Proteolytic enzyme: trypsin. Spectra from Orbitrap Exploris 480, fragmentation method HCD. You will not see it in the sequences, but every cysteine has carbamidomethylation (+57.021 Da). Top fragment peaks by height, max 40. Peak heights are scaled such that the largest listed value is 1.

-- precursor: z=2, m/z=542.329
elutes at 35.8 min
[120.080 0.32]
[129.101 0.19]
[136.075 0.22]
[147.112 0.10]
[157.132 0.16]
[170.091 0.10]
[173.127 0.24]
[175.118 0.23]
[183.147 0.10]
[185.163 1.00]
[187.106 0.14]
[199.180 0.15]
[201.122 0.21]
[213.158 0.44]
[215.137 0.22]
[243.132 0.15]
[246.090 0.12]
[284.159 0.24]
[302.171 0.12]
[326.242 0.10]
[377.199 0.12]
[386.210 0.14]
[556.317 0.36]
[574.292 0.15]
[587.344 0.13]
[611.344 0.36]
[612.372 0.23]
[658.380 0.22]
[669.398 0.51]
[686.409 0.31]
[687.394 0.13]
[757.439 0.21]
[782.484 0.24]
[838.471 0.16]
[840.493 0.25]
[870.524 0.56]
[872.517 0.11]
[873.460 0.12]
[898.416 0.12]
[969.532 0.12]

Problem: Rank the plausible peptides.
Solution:
1. TSLILAVPNR: 99%

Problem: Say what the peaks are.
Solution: 175.118 [y1 +R], 386.210 [y3 +PN], 556.317 [y5 +AV], 669.398 [y6 +L], 782.484 [y7 +I], 302.171 [b3 +TSL], 284.159 [b3-H2O]

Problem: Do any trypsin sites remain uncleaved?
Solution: Zero.

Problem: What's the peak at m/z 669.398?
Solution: The ion y6 accounts for m/z 669.398: the last 6 residues (LAVPNR), charge 1+.